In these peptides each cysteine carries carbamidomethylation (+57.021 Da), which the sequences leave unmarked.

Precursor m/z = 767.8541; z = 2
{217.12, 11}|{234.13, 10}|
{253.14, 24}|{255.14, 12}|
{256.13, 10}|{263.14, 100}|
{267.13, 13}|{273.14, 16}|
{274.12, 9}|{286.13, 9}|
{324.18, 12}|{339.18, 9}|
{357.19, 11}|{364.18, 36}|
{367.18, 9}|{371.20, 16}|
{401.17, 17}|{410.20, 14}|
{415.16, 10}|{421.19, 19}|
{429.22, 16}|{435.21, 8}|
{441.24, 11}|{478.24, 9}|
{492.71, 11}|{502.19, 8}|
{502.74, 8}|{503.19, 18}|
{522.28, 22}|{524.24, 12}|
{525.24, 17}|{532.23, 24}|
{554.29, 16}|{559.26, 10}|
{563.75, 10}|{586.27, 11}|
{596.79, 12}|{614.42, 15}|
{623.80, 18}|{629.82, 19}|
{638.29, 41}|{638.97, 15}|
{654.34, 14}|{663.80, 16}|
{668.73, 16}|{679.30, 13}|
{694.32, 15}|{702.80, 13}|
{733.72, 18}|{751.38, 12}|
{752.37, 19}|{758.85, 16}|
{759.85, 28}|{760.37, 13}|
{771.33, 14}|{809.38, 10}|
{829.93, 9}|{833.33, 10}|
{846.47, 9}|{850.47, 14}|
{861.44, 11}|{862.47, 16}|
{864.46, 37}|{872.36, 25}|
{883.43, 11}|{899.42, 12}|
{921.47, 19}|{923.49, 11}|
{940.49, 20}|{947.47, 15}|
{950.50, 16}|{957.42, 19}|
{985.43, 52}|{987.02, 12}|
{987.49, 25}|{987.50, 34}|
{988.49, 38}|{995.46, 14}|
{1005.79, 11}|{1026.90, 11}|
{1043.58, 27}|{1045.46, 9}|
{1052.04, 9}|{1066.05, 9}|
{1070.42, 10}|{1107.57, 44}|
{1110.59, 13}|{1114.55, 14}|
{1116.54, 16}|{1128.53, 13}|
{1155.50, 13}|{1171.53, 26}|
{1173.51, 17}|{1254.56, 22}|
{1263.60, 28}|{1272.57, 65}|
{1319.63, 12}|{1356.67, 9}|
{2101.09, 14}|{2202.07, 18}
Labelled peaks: {"263.14": "y(2)", "364.18": "y(3)", "286.13": "b(3)", "524.24": "b(5)", "872.36": "b(8)", "985.43": "b(9)", "1171.53": "b(10)", "586.27": "b(10)^2", "1272.57": "b(11)", "1254.56": "b(11)-18", "758.85": "parent-18^2"}
Candidate sequences:
1. LDGHTSCTLWTPF - very high, 99%
Modifications: only the fixed ones
Mass error: +0.9 ppm
Intensity explained: 21%
Backbone bonds with an ion: 6 of 12
Organism: Homo sapiens
Precursor neutral mass: 1533.694 Da
Specificity: one end was not made by the enzyme
Stretches of unproven order: L1-G3, H4-T5, S6-T8, P12-F13

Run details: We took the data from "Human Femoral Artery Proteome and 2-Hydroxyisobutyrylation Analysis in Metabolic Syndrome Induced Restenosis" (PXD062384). Source organism: Homo sapiens. Tissue ground in liquid nitrogen, lysed in Triton X-100 buffer with protease inhibitors, acetone precipitated, trypsin digested, reduced and alkylated, desalted on Strata X SPE; Khib peptide enrichment for the modification analysis; timsTOF Pro LC-MS/MS. Protease for the digest: trypsin. The instrument used was timsTOF Pro. Fragment m/z values are singly charged equivalents where a charge could be assigned, and as recorded otherwise.